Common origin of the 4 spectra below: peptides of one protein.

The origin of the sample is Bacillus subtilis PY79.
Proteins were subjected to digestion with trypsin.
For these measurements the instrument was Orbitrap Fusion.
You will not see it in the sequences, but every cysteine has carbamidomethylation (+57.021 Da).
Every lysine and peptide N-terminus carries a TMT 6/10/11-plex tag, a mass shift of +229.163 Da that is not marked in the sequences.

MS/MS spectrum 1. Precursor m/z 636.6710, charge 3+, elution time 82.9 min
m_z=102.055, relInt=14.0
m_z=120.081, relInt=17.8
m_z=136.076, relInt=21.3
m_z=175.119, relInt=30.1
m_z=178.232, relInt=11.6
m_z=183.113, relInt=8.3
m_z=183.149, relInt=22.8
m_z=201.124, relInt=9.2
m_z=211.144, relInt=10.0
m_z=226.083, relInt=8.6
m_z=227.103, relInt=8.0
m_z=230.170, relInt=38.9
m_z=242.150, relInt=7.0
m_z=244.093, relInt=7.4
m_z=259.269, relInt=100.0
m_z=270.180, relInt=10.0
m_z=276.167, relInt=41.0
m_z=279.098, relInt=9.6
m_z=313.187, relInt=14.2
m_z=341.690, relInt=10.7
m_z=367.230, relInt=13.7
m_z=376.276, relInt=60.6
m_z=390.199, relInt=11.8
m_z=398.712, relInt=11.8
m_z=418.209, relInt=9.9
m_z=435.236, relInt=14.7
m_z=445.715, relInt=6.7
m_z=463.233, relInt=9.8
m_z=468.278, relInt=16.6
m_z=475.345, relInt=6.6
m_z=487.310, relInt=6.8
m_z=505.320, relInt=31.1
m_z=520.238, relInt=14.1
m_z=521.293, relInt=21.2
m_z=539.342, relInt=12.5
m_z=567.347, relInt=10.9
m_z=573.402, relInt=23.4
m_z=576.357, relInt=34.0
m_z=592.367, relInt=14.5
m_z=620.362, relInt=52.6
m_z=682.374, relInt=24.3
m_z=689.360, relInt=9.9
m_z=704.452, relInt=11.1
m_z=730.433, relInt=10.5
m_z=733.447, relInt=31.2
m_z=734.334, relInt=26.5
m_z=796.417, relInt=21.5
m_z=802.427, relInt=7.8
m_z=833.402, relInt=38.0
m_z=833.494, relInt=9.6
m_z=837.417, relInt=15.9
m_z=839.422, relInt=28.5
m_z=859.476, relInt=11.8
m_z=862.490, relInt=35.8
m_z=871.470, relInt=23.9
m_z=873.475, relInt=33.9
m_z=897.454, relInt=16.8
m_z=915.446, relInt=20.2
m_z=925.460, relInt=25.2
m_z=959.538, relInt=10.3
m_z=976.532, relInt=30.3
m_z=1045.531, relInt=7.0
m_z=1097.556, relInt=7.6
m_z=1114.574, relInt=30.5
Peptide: FGSVLENVVVDEDTR
Reliability: almost certain, 99%
Could also be: none
Matched peaks:
Imm-E 102.055
Imm-F 120.081
y1+ 175.119
whole tag 230.170
y2+ 276.167
internal NVV 313.187
y4+ 520.238
b3+ 521.293
a4+ 592.367
b4+ 620.362
b5+ 733.447
y6+ 734.334
y7+ 833.402
b6+ 862.490
y8-NH3+ 915.446
b7+ 976.532

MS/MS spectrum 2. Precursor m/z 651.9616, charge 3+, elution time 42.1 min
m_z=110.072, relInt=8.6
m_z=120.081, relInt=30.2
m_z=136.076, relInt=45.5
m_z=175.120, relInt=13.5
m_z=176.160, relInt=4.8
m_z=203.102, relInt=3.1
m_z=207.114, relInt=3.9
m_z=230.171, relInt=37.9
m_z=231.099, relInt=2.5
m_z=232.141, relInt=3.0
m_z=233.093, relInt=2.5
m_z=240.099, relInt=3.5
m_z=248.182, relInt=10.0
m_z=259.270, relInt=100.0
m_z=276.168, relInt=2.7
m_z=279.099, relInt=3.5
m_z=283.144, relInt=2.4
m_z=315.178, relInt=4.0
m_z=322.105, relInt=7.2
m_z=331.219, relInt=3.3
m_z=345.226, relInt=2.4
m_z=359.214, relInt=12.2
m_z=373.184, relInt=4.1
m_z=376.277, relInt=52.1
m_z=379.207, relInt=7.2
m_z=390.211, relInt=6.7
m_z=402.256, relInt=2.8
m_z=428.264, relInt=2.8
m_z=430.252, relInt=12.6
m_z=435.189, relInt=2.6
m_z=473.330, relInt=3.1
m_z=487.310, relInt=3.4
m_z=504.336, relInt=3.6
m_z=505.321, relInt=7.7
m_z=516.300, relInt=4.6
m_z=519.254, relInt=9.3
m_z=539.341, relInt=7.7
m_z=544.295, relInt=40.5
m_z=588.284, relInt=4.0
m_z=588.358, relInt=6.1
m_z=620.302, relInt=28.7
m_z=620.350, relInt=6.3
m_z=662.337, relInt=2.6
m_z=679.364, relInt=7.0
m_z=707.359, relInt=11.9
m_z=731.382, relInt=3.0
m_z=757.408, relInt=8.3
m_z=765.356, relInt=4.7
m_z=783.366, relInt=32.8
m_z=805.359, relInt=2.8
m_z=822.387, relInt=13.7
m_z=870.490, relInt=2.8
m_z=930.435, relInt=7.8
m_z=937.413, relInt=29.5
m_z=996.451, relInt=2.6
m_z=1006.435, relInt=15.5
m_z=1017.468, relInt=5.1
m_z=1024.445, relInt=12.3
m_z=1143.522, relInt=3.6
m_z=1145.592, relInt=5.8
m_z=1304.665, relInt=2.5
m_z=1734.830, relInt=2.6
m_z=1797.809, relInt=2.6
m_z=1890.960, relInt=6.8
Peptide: EANYDDSFYTENTR
Reliability: almost certain, 99%
Could also be: none
Matched peaks:
Imm-F 120.081
Imm-Y 136.076
y1+ 175.120
internal TE-CO 203.102
whole tag 230.171
internal TE 231.099
y2+ 276.168
internal YD 279.099
a1+ 331.219
b1+ 359.214
y3-NH3+ 373.184
y3+ 390.211
a2+ 402.256
b2+ 430.252
a3+ 516.300
y4+ 519.254
b3+ 544.295
y5+ 620.302
a4+ 679.364
b4+ 707.359
y6-H2O+ 765.356
y6+ 783.366
b5-NH3+ 805.359
b5+ 822.387
y7+ 930.435
b6+ 937.413
a7+ 996.451
b7-H2O+ 1006.435
y8+ 1017.468
b7+ 1024.445

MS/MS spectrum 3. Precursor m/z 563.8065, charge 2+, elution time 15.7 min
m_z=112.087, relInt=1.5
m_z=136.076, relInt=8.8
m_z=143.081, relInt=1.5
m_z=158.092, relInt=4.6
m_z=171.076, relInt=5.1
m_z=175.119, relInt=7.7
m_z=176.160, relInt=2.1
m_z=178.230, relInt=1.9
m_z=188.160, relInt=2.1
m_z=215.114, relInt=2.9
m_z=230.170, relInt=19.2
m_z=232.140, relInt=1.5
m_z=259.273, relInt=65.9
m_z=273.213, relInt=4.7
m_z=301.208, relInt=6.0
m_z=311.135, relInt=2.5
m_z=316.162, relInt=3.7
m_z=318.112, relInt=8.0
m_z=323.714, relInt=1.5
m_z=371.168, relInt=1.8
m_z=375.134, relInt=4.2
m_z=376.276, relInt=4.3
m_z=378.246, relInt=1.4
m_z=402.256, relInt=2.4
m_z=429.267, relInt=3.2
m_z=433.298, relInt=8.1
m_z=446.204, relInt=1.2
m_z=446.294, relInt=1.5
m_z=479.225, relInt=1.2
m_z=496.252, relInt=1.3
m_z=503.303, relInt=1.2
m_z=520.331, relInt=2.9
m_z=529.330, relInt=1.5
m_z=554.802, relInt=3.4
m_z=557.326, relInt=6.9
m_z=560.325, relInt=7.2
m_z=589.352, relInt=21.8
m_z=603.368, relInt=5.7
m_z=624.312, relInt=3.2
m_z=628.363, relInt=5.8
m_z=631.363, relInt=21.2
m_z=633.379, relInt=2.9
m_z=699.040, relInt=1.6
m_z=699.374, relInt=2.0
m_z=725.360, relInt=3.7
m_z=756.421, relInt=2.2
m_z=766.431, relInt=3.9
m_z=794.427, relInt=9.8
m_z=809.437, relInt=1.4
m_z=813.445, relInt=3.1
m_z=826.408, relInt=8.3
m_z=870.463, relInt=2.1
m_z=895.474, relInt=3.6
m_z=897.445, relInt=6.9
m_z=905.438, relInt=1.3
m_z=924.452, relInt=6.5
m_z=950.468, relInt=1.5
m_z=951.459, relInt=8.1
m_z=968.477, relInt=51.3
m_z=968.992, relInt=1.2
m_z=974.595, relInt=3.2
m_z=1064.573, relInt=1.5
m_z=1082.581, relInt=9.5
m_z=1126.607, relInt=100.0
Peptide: ATTGAYTGR
Reliability: almost certain, 99%
Could also be: none
Matched peaks:
Imm-R-NH3 112.087
Imm-Y 136.076
y1-NH3+ 158.092
y1+ 175.119
y2-NH3+ 215.114
whole tag 230.170
y2+ 232.140
a1+ 273.213
b1+ 301.208
y3-NH3+ 316.162
b2+ 402.256
y4-NH3+ 479.225
y4+ 496.252
b3+ 503.303
precursor-H2O++ 554.802
b4+ 560.325
a5+ 603.368
y6+ 624.312
b5+ 631.363
y7+ 725.360
a6+ 766.431
b6+ 794.427
y8+ 826.408
b7+ 895.474
precursor+ 1126.607

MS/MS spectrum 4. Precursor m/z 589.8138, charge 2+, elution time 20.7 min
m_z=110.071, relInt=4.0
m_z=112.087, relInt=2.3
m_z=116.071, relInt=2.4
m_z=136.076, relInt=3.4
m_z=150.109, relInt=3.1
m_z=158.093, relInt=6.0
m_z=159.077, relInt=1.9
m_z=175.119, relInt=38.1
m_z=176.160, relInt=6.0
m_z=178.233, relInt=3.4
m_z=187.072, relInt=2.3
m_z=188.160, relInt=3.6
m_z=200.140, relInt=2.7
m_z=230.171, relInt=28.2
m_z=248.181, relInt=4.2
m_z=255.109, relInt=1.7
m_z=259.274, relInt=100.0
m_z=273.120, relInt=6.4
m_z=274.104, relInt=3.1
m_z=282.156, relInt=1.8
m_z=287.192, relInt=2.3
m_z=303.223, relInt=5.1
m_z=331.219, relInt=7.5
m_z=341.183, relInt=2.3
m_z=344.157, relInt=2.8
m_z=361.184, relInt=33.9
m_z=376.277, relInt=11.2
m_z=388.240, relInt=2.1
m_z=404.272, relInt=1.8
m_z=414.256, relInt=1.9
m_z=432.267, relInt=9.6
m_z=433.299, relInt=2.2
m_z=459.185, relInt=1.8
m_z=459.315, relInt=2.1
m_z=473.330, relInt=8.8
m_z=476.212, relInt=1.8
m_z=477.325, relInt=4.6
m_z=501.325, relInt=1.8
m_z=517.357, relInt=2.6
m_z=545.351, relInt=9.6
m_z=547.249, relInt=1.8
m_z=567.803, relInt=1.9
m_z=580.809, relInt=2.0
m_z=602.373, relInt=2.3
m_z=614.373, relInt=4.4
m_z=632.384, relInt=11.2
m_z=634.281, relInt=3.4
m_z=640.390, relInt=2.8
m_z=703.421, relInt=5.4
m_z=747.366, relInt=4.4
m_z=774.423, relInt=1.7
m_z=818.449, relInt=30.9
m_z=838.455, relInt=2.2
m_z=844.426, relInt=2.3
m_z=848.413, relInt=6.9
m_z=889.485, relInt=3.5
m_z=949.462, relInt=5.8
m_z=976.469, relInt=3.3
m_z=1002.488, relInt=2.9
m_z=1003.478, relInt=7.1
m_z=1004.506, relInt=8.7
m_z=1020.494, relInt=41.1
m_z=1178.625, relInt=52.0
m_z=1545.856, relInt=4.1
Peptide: TTLSADADR
Reliability: almost certain, 99%
Could also be: none
Matched peaks:
Imm-R-NH3 112.087
y1-NH3+ 158.093
y1+ 175.119
whole tag 230.171
y2-NH3+ 273.120
internal SAD 274.104
a1+ 303.223
b1+ 331.219
y3-NH3+ 344.157
y3+ 361.184
a2+ 404.272
b2-H2O+ 414.256
b2+ 432.267
y4-NH3+ 459.185
y4+ 476.212
a3+ 517.357
b3+ 545.351
y5+ 547.249
precursor-H2O++ 580.809
b4-H2O+ 614.373
b4+ 632.384
y6+ 634.281
b5+ 703.421
y7+ 747.366
b6+ 818.449
y8+ 848.413
b7+ 889.485
b8+ 1004.506
precursor+ 1178.625

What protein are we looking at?
Phosphoenolpyruvate carboxykinase (ATP) (pckA, P54418).

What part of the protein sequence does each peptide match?
ATTGAYTGR (48-56), TTLSADADR (240-248), FGSVLENVVVDEDTR (291-305), EANYDDSFYTENTR (306-319).

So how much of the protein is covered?
Residues covered: 47; residues in the protein: 527; coverage: 9%.